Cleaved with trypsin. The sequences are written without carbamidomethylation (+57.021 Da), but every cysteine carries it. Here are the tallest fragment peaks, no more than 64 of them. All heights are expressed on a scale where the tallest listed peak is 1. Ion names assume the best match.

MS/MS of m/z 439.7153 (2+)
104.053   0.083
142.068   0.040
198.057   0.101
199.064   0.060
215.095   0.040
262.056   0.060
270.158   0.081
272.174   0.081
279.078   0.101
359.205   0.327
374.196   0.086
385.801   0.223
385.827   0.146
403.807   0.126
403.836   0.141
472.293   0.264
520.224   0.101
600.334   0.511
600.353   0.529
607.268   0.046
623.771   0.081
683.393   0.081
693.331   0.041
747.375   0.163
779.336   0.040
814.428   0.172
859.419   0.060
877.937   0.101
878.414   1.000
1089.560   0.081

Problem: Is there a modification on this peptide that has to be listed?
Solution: Yes. On the peptide: oxidation on M2.

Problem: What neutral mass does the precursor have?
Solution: 877.416 Da, which is the difference m/z − 1.00728 multiplied by 2.

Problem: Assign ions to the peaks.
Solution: 272.174 y2+ +PR | 359.205 y3+ +S | 472.293 y4+ +L | 600.353 y5+ +Q | 747.375 y6+ +M[Oxidation] | 374.196 y6++ | 279.078 b2+ +MM[Oxidation] | 520.224 b4+ +QL | 607.268 b5+ +S | 104.053 immonium M

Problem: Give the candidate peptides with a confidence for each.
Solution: MM[Oxidation]QLSPR [98%]

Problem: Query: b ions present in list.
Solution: b2, b4 and b5.

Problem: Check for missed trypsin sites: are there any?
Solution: No site was missed.

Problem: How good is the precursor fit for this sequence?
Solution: A theoretical m/z of 439.7148 puts the error at +1.2 ppm.

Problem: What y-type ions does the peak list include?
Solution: y2, y3, y4, y5 and y6.